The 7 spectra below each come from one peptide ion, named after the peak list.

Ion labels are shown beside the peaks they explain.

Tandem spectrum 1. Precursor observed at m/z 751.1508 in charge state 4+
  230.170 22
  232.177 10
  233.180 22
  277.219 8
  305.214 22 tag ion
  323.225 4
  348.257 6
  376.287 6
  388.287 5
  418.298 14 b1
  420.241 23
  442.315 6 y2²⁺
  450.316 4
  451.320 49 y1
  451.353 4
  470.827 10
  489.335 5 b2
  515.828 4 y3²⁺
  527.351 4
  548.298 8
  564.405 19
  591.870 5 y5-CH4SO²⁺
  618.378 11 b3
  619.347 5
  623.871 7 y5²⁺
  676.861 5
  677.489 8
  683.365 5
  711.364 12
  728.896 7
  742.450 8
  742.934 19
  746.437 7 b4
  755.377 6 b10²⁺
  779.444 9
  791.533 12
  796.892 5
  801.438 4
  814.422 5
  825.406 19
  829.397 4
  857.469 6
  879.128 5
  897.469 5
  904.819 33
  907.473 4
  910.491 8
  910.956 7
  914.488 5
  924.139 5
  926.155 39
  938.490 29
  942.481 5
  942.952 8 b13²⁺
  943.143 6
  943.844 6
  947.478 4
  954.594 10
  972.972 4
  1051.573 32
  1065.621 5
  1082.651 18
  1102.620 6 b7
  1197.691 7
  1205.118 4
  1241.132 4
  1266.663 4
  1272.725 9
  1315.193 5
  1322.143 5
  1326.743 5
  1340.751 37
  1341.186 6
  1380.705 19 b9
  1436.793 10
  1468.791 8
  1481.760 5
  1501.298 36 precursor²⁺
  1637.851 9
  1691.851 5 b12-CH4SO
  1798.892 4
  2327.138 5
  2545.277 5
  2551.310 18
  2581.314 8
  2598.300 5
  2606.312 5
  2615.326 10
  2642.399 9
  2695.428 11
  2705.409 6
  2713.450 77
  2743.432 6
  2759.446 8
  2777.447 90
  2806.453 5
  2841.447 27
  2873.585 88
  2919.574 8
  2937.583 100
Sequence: (+304.21)-LAEQAERYDEM(+15.99)VESM(+15.99)K(+304.21)K(+304.21) (confidence 90%)
Theoretical neutral mass: 3000.5718 Da; Explained intensity: 16%

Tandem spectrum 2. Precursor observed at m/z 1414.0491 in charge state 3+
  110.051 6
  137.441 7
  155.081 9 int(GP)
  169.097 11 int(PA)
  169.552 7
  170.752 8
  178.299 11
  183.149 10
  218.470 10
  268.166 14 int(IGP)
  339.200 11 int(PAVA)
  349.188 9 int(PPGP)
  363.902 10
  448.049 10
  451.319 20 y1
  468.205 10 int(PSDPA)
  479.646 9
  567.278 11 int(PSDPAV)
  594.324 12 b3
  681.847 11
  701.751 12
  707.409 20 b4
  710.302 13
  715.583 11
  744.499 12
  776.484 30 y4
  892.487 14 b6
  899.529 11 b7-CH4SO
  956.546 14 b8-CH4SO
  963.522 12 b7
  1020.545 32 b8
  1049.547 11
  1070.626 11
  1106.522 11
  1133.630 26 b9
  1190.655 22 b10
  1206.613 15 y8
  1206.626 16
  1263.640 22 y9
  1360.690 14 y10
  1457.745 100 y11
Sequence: [+304.2071]-AM[+15.9949]AINAAGIGPPSEPSDPAVAGDPIYPPGPPSC[+45.9877]PEVK[+304.2071] (confidence 90%)

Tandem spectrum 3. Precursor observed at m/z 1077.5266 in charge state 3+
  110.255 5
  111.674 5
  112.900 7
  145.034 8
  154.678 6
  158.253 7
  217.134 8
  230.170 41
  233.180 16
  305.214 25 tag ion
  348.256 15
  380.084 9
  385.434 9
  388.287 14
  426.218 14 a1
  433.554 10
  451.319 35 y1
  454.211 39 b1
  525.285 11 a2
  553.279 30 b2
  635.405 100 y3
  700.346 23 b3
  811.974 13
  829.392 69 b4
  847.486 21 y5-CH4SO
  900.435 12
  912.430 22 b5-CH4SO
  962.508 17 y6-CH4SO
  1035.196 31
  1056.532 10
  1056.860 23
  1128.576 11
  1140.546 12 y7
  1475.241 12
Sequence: [+304.2071]-C[+45.9877]VFEM[+15.9949]PNENDK[+304.2071]LNDM[+15.9949]EPSK[+304.2071] (confidence 90%)

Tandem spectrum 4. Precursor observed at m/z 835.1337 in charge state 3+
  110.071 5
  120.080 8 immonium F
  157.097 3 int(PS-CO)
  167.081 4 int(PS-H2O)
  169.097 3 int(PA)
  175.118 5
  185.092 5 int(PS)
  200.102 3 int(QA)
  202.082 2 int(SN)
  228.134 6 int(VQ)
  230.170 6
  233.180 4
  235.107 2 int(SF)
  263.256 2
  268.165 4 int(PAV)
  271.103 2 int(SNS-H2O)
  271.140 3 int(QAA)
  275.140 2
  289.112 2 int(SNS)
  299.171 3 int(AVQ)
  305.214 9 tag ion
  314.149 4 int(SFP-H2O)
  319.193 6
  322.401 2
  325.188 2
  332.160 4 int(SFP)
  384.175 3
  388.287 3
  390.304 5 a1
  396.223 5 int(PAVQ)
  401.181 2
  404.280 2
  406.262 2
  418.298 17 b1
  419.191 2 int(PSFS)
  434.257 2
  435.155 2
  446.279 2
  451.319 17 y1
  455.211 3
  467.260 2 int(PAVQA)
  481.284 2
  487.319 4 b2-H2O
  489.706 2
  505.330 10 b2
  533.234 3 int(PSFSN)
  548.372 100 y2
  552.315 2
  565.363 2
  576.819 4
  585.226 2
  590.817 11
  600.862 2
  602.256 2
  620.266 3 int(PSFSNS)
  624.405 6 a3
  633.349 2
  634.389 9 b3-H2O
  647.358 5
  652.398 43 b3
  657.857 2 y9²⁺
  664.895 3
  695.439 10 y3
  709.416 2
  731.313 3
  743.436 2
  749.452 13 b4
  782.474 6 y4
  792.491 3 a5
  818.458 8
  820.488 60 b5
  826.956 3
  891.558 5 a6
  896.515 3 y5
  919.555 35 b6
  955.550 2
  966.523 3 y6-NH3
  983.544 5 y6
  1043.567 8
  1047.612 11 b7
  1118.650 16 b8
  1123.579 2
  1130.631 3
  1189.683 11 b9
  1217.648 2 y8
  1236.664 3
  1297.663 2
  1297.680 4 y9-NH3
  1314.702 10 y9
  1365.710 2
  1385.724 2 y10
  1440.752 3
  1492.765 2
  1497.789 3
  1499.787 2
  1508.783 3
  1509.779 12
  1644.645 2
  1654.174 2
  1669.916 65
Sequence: (+304.21)-ISFPAVQAAPSFSNSFPK(+304.21) (confidence 99%)
Theoretical neutral mass: 2502.3768 Da; Explained intensity: 69%

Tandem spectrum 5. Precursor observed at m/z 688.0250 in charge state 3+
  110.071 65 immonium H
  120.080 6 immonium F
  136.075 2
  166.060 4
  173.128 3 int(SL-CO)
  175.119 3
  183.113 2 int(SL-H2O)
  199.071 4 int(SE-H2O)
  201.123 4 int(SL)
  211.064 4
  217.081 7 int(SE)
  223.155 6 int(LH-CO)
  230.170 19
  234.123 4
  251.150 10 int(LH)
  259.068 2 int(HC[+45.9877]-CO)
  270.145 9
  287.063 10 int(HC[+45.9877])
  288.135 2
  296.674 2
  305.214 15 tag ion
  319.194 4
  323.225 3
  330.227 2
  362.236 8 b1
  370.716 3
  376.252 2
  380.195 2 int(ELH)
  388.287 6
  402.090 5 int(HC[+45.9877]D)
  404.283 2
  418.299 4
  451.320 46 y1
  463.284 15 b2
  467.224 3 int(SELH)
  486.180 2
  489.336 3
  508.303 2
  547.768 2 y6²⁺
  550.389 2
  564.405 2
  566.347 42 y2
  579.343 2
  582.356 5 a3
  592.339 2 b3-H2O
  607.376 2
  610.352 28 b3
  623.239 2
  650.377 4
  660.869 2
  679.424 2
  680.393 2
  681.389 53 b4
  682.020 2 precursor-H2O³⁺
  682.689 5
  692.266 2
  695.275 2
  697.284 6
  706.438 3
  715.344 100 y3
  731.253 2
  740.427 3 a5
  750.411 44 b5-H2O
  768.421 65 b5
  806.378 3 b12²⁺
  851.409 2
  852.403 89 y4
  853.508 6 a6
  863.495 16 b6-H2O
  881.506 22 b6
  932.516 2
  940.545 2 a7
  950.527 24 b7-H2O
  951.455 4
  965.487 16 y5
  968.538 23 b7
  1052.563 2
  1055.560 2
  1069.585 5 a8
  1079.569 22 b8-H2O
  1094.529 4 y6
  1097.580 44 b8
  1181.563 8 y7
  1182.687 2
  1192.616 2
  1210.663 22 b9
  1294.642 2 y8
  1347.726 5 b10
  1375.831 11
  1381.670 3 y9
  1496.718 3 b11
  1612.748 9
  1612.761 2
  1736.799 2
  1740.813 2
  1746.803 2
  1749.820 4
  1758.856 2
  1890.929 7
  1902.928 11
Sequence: [+304.2071]-GTFASLSELHC[+45.9877]DK[+304.2071] (confidence 90%)

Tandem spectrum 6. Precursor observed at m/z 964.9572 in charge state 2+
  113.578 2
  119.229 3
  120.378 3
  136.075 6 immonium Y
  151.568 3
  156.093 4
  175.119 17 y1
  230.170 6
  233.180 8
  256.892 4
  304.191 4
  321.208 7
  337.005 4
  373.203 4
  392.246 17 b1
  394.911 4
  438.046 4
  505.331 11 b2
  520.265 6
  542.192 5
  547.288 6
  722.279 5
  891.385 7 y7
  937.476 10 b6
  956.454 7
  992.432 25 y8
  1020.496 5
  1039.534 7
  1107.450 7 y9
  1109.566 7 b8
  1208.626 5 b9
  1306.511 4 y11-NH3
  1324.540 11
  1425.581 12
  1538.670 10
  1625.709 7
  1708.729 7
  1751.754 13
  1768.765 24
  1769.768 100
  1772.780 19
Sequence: [+304.2071]-SLTSEDTAVYYC[+45.9877]AR (confidence 90%)

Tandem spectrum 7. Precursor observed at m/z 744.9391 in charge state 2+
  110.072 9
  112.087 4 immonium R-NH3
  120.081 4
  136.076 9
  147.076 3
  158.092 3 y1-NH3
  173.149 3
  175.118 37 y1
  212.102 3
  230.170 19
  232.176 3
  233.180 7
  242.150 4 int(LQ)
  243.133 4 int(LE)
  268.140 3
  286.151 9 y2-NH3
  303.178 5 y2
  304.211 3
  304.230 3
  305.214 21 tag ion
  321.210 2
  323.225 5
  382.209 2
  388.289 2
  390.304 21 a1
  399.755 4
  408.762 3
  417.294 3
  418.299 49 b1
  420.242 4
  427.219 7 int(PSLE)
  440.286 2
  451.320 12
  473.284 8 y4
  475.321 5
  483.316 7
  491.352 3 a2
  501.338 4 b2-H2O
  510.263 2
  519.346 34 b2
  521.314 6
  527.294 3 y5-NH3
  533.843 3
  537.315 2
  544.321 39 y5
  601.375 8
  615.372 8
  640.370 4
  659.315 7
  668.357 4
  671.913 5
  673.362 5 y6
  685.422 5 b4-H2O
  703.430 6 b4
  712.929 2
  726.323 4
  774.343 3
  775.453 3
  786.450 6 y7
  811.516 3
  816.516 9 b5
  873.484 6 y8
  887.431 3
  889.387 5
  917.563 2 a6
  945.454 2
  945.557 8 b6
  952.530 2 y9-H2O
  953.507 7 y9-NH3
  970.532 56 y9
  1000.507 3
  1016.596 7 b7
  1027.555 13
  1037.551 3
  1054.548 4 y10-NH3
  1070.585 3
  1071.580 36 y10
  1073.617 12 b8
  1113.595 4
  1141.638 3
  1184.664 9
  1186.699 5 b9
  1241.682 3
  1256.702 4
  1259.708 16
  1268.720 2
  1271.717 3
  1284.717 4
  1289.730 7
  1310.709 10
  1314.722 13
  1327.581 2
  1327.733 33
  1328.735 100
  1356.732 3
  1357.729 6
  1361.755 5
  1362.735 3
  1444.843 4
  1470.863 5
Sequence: (+304.21)-LTPSLEAGLQR (confidence 99%)
Theoretical neutral mass: 1487.8632 Da; Explained intensity: 49%

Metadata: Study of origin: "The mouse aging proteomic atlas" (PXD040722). Origin (species): Mus musculus. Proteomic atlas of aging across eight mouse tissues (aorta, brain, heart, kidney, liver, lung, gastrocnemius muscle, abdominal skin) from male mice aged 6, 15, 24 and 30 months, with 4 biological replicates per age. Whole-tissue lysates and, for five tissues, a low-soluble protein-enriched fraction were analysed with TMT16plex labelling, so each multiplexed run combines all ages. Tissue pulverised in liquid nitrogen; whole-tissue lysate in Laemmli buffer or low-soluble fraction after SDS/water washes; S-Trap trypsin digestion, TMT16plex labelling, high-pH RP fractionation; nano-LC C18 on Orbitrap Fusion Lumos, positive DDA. Peptides were generated by digestion with trypsin. Instrument = Orbitrap Fusion Lumos.